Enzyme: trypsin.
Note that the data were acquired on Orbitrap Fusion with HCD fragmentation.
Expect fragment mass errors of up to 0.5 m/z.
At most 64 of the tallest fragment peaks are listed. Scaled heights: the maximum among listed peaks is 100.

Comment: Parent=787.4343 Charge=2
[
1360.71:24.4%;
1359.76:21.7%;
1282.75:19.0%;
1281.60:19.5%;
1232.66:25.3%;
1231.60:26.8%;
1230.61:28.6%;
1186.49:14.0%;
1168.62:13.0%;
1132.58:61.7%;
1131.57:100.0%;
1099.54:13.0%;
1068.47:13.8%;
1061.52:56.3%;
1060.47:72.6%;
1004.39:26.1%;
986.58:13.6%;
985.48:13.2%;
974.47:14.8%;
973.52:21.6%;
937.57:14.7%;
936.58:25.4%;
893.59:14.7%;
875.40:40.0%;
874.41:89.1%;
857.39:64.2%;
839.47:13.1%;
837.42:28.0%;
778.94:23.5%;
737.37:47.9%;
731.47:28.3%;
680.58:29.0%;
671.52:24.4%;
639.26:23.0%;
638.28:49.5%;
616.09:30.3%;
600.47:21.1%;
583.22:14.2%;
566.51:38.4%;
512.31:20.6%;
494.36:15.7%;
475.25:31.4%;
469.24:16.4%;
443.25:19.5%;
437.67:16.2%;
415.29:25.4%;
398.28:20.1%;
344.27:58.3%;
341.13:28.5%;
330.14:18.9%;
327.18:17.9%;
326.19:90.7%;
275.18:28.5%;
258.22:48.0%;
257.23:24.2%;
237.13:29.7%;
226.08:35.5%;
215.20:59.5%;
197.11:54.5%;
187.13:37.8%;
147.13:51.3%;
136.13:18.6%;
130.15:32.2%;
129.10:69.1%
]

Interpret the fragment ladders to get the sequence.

Converting the precursor at m/z 787.4343 (2+) to neutral mass gives 1572.854 Da.

The y series is read from the C-terminus and starts from water plus a proton (19.018):
y1 147.13: +128.11 = K/Q
y2 275.18: +128.05 = K/Q
y4 475.25: +200.07 = perhaps A + E, or C + P, or L/I + S, or T + V (order unknown)
y5 638.28: +163.03 = Y
y6 737.37: +99.09 = V
y7 874.41: +137.04 = H
y8 973.52: +99.11 = V
y9 1060.47: +86.95 = S
y10 1131.57: +71.10 = A
y11 1230.61: +99.04 = V
y12 1359.76: +129.15 = E
Intact peptide (MH+) less the final y ion: 214.10 = perhaps D + V, or L/I + T (order unknown)

With a proton (1.007) as the starting point, the b ladder from the N-terminus reads:
b2 215.20: +214.19 = perhaps D + V, or L/I + T (order unknown)
b3 344.27: +129.07 = E
b4 443.25: +98.98 = V
b? 837.42: +394.17 = a stretch that the mass alone does not identify
b? 936.58: +99.16 = V
b? 1099.54: +162.96 = Y
b? 1186.49: +86.95 = S
Last b ion to MH+ minus water: 369.36 = a stretch that the mass alone does not identify

Between the cleavages of b 1186.49 and y 275.18, by the precursor mass: 113.20 = L/I

Result: <gap 214.19>EVASVHVYSL(K/Q)(K/Q), incomplete where a mass is shown. Leu and Ile weigh the same, so both are written L.

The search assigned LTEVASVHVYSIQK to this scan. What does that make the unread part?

Gap 214.19 -> LT (214.132)
Peptide mass: 1572.851 Da (calculated).

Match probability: 0.99
Fragment ions: {"y1-18": 129.10, "immonium Y": 136.13, "y1": 147.13, "a2": 187.13, "b2-18": 197.11, "b2": 215.20, "y2": 275.18, "b3-18": 326.19, "b3": 344.27, "a4": 415.29, "y7^2+": 437.67, "b4": 443.25, "y4": 475.25, "y10^2+": 566.51, "b6-18": 583.22, "y11^2+": 616.09, "y5": 638.28, "y5 M+1": 639.26, "y12^2+": 680.58, "y6": 737.37, "b8": 837.42, "y7": 874.41, "y7 M+1": 875.40, "b9": 936.58, "b9 M+1": 937.57, "y8": 973.52, "y8 M+1": 974.47, "y9": 1060.47, "y9 M+1": 1061.52, "b10": 1099.54, "y10": 1131.57, "y10 M+1": 1132.58, "b11-18": 1168.62, "b11": 1186.49, "y11": 1230.61, "y11 M+1": 1231.60, "b12-18": 1281.60, "b12-18 M+1": 1282.75, "y12": 1359.76}